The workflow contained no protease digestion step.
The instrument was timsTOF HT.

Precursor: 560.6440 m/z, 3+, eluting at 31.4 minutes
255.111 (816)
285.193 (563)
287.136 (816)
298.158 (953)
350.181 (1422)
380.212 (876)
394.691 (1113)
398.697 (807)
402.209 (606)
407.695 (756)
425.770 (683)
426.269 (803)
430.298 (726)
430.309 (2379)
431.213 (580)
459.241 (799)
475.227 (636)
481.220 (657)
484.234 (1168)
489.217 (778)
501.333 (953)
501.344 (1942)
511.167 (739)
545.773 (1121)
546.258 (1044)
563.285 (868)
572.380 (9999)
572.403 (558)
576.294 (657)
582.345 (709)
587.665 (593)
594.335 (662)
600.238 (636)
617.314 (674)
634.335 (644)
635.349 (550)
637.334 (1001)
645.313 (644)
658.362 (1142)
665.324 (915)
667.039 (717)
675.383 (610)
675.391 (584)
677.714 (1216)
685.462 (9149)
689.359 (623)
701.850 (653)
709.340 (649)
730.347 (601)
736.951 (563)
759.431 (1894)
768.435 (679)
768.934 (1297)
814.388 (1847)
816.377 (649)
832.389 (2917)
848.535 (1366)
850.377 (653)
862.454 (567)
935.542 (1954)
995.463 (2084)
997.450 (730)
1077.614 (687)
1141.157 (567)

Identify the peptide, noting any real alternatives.
GSWKTGQSYLAAGLLK
Reliability: very strong

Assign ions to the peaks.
{"y4": 430.298, "y5": 501.344, "y6": 572.380, "y7": 685.462, "y8": 848.535, "y9": 935.542, "y13^2+": 675.391, "y14^2+": 768.435, "b4": 459.241, "b6": 617.314, "b8": 832.389, "b9": 995.463, "y14-H2O^2+": 759.431, "b8-H2O": 814.388, "b8-H2O^2+": 407.695, "b10-H2O^2+": 545.773, "b10-NH3^2+": 546.258, "b13-H2O^2+": 645.313, "b14-H2O^2+": 701.850, "internal TGQ": 287.136}

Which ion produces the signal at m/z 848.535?
It is y8 at m/z 848.535: the last 8 residues (YLAAGLLK), charge 1+.